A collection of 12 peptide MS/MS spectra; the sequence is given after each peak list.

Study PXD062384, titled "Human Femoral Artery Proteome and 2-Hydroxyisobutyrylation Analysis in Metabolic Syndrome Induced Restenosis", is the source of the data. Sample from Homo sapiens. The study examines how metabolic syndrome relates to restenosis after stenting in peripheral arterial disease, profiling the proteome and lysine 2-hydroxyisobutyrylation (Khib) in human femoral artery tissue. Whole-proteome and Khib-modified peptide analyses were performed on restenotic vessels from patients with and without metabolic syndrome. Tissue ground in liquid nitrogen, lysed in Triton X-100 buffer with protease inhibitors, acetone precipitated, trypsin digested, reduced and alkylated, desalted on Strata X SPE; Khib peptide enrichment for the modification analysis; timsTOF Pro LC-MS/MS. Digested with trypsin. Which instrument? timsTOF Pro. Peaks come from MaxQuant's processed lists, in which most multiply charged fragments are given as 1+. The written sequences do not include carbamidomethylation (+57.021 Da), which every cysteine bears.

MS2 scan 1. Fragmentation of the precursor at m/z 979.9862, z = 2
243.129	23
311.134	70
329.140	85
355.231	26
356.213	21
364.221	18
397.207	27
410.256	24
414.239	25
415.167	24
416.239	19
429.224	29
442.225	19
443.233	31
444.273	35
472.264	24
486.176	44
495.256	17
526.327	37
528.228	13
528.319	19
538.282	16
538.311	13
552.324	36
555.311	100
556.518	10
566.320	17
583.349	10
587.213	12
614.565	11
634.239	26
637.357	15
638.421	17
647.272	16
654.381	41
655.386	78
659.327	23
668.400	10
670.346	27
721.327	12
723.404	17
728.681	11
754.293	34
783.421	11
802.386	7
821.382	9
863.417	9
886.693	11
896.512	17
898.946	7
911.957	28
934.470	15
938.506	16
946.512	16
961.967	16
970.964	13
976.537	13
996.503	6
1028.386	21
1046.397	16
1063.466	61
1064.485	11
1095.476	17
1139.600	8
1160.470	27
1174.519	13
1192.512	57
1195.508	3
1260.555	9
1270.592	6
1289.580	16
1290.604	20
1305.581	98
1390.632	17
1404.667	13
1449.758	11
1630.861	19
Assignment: EAQLLVIENEVCNHYK
Est. probability: 90%
Fragment annotation:
ion	m/z
b5	555.311
y10	1305.581
b3	329.140
b3-H2O	311.134
y8	1063.466
y9	1192.512
b6	654.381
y3-H2O	429.224
b4	442.225
b8	896.512
b5-NH3	538.282
b6-NH3	637.357
precursor-H2O 2+	970.964
y11	1404.667
b10	1139.600

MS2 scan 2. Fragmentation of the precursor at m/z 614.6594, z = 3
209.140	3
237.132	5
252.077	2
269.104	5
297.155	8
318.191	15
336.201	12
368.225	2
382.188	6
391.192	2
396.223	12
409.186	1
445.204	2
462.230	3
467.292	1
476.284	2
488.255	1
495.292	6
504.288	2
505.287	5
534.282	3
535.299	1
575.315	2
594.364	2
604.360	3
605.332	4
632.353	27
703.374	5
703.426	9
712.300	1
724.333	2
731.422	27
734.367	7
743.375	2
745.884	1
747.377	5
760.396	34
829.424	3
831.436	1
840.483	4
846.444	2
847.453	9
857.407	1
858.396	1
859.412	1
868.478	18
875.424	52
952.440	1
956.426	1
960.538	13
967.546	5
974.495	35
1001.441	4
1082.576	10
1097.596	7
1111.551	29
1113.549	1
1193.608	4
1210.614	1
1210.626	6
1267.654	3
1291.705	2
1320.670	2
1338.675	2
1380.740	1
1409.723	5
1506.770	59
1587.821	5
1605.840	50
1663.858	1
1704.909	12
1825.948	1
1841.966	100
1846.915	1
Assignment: HVVPAQVHVNGGALASER with an M+1 precursor
Est. probability: 90%
Fragment annotation:
ion	m/z
y8	760.396
b6	632.353
b7	731.422
b8	868.478
b3-H2O	318.191
b3	336.201
int VPAQ	396.223
a7	703.426
int PAQ	297.155
y7	703.374
b5 iso1	505.287
b2	237.132
y16-NH3	1587.821
b9	967.546
a8	840.483
y12 2+	605.332
y4	462.230
a6	604.360
a2	209.140
y13-NH3	1320.670
b5	504.288
y3	391.192
y8-NH3	743.375
y5	575.315
y4-NH3	445.204
y9-NH3	857.407

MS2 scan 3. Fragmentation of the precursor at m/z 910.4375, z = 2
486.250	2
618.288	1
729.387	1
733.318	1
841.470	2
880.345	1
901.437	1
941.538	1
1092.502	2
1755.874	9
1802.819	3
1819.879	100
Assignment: KLEDEILVM[Oxidation]DDQNNK
Est. probability: 90%
Fragment annotation:
ion	m/z
precursor	1819.879
y9	1092.502
b7	841.470
b4	486.250
y5	618.288
precursor-H2O 2+	901.437
y7	880.345
y6	733.318

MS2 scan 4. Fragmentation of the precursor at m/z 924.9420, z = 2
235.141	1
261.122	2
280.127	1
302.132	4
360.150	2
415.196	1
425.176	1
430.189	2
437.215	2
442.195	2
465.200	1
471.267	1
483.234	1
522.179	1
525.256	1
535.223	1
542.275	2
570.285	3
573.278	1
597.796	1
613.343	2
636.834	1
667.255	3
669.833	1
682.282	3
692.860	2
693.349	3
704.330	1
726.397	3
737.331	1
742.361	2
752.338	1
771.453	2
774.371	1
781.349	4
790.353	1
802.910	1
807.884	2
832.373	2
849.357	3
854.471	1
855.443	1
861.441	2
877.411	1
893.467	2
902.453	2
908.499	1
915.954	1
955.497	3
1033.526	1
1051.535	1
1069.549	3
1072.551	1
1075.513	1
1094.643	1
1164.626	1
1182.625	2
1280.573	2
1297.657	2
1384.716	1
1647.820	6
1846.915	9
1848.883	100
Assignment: SDVYSDLNTQRPYYK
Est. probability: 90%
Fragment annotation:
ion	m/z
precursor	1848.883
b3	302.132
b6	667.255
y8	1069.549
y5	726.397
y4	570.285
y7	955.497
y11 2+	692.860
y9	1182.625
y10	1297.657
y12 2+	774.371
b4	465.200
precursor-H2O 2+	915.954
y8-H2O	1051.535
y9-H2O	1164.626

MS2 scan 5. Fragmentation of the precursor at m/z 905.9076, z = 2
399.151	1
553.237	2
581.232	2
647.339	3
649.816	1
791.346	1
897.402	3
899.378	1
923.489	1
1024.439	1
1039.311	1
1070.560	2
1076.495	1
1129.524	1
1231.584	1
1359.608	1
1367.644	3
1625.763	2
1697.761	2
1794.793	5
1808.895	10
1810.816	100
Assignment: NAEEHCFYIEETLR
Est. probability: 90%
Fragment annotation:
ion	m/z
precursor	1810.816
precursor-NH3 2+	897.402
y10	1367.644
y5	647.339
a5	553.237
y8	1070.560
y12	1625.763
b5	581.232
y7	923.489

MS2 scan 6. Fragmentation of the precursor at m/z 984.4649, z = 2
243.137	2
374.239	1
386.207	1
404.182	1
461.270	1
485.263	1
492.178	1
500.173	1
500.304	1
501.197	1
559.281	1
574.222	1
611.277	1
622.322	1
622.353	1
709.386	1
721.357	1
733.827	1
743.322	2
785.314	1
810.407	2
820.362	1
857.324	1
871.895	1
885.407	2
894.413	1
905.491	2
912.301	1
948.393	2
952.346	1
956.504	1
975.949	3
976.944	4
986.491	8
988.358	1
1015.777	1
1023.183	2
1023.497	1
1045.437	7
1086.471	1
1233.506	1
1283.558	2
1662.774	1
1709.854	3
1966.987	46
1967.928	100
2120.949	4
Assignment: SLGQVSLTHPYSECDFK
Est. probability: 90%
Fragment annotation:
ion	m/z
precursor	1967.928
y8	1045.437
precursor-NH3 2+	975.949
y10	1283.558
y7	948.393
b9-H2O	905.491
y6	785.314
y12-NH3 2+	733.827
b5	485.263
b4	386.207

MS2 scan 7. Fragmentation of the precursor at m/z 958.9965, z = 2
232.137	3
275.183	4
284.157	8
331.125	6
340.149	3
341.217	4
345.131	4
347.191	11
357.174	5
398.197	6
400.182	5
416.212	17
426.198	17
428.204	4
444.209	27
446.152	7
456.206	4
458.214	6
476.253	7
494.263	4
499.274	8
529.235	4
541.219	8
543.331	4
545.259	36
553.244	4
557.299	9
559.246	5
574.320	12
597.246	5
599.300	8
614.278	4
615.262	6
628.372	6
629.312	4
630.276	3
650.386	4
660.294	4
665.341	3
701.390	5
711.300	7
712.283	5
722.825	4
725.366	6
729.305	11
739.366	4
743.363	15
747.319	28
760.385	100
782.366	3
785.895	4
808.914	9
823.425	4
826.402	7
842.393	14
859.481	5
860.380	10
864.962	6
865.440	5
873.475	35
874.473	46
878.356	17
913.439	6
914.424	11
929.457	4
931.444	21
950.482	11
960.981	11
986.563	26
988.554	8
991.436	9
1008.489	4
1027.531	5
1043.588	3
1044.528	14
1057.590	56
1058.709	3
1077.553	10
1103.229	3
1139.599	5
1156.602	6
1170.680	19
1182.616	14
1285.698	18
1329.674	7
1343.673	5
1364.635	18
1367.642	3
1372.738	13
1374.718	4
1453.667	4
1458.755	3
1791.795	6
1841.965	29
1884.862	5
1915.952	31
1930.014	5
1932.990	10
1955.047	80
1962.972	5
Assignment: STINESDIAILGEVQAEK
Est. probability: 99%
Fragment annotation:
ion	m/z
y7	760.385
y10	1057.590
b5	545.259
y8	873.475
b7	747.319
int INES	444.209
y9	986.563
b9	931.444
y11	1170.680
y12	1285.698
b4	416.212
y7-NH3	743.363
b8-H2O	842.393
b10	1044.528
y13	1372.738
y5	574.320
b7-H2O	729.305
precursor-NH3 2+	950.482
b9-NH3	914.424
y3	347.191
y5-NH3	557.299
b3-H2O	284.157
int NESD	446.152
b9-H2O	913.439
y16 2+	864.962
int NES	331.125
b6-NH3	615.262
b11-H2O	1139.599
b13	1343.673
b6-H2O	614.278

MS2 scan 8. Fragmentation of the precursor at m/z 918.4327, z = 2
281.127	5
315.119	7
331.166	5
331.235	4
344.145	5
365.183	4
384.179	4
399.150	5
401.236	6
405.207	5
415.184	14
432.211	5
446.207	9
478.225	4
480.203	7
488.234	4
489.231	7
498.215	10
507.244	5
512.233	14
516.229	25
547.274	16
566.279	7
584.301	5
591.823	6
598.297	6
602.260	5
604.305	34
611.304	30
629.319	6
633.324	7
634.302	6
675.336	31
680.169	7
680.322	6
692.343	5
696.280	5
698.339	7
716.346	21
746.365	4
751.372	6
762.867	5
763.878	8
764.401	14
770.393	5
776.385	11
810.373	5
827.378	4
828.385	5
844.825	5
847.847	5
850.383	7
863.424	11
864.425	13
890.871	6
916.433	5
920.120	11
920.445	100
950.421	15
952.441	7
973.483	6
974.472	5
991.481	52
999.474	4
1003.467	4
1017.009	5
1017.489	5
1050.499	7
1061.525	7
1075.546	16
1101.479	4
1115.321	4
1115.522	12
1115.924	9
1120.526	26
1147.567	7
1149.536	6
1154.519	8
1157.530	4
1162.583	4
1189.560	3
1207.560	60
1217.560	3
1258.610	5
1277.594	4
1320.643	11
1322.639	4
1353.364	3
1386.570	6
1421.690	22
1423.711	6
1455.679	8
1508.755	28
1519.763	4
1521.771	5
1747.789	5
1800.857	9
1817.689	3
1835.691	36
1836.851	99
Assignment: ADEVTLSEAGSTAGAAETR
Est. probability: 99%
Fragment annotation:
ion	m/z
y10	920.445
y13	1207.560
y11	991.481
y6	604.305
y7	675.336
b6-H2O	611.304
y12	1120.526
b5	516.229
y15	1421.690
b7	716.346
y5	547.274
b4	415.184
y8	776.385
y14	1320.643
y9	863.424
b5-H2O	498.215
b7-H2O	698.339
b6	629.319
y11-H2O	973.483
y3	405.207
int DEV	344.145
b9	916.433
y11-NH3	974.472
y9 2+	432.211
y18-NH3	1747.789
b8-H2O	827.378
a5	488.234
y13-H2O	1189.560

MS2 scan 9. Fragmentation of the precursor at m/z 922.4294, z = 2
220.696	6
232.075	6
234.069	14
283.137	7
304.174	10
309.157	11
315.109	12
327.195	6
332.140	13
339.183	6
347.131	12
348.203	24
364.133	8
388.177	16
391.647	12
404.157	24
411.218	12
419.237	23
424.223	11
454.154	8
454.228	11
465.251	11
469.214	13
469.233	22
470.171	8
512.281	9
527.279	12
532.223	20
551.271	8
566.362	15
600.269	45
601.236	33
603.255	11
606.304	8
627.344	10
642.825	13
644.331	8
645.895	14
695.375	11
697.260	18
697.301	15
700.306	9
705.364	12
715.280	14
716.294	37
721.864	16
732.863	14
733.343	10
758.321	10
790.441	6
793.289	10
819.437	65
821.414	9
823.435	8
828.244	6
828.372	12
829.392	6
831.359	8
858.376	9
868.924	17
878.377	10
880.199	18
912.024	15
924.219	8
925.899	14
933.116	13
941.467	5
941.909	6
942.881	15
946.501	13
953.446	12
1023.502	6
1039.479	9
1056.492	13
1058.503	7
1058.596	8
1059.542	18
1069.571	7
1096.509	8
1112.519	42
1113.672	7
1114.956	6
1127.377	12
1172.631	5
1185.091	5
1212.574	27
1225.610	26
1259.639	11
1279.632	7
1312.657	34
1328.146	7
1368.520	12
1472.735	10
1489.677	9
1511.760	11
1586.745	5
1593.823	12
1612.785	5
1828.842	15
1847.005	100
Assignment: ACTAQSLGNLLDMMYR
Est. probability: 99%
Fragment annotation:
ion	m/z
y4	600.269
y9	1112.519
y11	1312.657
b6-H2O	601.236
y10	1225.610
b4	404.157
b5	532.223
y5	715.280
y3	469.214
y6	828.372
b3-H2O	315.109
y13	1511.760
b14-NH3	1489.677
b2	232.075
y14	1612.785
y7	941.467

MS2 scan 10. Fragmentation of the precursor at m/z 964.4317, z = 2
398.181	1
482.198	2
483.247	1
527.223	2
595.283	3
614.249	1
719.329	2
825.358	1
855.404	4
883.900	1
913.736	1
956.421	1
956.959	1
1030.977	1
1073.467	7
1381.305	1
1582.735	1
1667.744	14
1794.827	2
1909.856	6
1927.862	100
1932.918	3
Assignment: YPHESQLPEEWENNR
Est. probability: 90%
Fragment annotation:
ion	m/z
precursor	1927.862
y13	1667.744
y8	1073.467
b7	855.404
b4	527.223
y13-H2O 2+	825.358
b3	398.181
b5	614.249

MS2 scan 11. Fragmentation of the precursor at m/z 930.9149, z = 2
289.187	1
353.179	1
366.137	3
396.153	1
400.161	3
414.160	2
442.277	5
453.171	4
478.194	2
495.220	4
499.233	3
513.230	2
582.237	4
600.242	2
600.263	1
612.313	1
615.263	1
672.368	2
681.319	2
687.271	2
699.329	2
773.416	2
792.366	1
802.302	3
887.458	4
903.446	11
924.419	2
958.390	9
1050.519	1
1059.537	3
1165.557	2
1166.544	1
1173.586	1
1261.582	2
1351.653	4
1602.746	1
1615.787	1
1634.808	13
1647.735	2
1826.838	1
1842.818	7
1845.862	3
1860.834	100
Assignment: [Acetyl]-ADHSFSDGVPSDSVEAAK
Est. probability: 90%
Fragment annotation:
ion	m/z
precursor	1860.834
y9	903.446
b9	958.390
b5-H2O	582.237
b4	453.171
y11	1059.537
b7	802.302
b3	366.137
b6	687.271
b5	600.242
y13	1261.582
y3	289.187

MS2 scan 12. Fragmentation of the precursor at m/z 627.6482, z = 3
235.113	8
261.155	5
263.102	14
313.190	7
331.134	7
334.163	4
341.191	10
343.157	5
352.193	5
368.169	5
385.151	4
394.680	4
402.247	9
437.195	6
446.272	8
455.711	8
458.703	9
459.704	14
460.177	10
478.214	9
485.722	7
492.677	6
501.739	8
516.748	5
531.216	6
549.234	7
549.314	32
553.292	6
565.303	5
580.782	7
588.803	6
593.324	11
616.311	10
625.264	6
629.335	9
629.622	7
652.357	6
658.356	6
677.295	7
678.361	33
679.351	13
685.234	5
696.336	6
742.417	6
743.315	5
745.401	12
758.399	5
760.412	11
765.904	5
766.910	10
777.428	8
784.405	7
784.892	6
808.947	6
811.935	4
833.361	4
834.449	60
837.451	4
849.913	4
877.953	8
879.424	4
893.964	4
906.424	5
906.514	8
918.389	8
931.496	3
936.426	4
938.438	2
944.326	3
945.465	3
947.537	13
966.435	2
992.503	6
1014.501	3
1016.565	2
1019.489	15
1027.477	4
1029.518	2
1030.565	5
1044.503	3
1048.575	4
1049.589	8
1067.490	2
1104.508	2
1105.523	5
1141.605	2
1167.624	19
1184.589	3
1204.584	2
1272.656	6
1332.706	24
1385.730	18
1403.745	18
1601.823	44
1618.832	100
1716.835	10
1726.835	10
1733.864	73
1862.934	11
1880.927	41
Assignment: FDSQAFHTIGVEFLNR
Est. probability: 99%
Fragment annotation:
ion	m/z
y14	1618.832
y15	1733.864
y7	834.449
y14-NH3	1601.823
precursor	1880.927
y5	678.361
y4	549.314
y11	1332.706
y10-H2O	1167.624
y12	1403.745
y12-H2O	1385.730
b2	263.102
y8	947.537
y10 2+	593.324
b4-H2O	460.177
y15-NH3	1716.835
b8-H2O 2+	458.703
y3	402.247
y6	777.428
b5	549.234
b5-H2O	531.216
y9-H2O	1030.565
y9	1048.575
b7	833.361
b10	1104.508